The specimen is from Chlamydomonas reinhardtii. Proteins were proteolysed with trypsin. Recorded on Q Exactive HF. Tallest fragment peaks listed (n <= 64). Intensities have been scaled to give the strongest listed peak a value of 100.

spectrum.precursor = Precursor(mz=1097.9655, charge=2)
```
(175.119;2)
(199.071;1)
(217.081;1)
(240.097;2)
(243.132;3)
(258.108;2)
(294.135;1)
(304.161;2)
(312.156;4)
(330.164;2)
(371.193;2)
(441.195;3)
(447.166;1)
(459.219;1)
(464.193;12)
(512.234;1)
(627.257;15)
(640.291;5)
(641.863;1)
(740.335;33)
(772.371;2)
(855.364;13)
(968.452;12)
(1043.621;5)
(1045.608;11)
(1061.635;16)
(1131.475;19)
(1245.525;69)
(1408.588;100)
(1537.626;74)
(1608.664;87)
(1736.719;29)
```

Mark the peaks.
175.119,y1 +R
304.161,y2 +E
464.193,y3 +C[Carbamidomethyl]
627.257,y4 +Y
740.335,y5 +L
855.364,y6 +D
968.452,y7 +L
1131.475,y8 +M[Dioxidation]
1245.525,y9 +N
1408.588,y10 +Y
1537.626,y11 +E
1608.664,y12 +A
1736.719,y13 +Q
217.081,b2 +ES
330.164,b3 +L
447.166,y3-NH3
199.071,b2-H2O
312.156,b3-H2O
441.195,b4-H2O
640.291,b6-H2O
240.097,EQ-H2O internal
243.132,LE internal
258.108,EQ internal
371.193,LEQ internal

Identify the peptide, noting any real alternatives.
ESLEQAEYNM[Dioxidation]LDLYC[Carbamidomethyl]ER (confidence 0.90)

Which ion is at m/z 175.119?
m/z 175.119 = y1; the last residue (R), charge 1+.

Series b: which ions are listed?
b2 and b3.

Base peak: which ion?
You are looking at y10 at m/z 1408.588, which corresponds to the last 10 residues (YNMLDLYCER), charge 1+.

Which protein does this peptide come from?
Uncharacterized protein (CHLRE_09g398700v5, A0A2K3DCZ6), residues 117 to 133.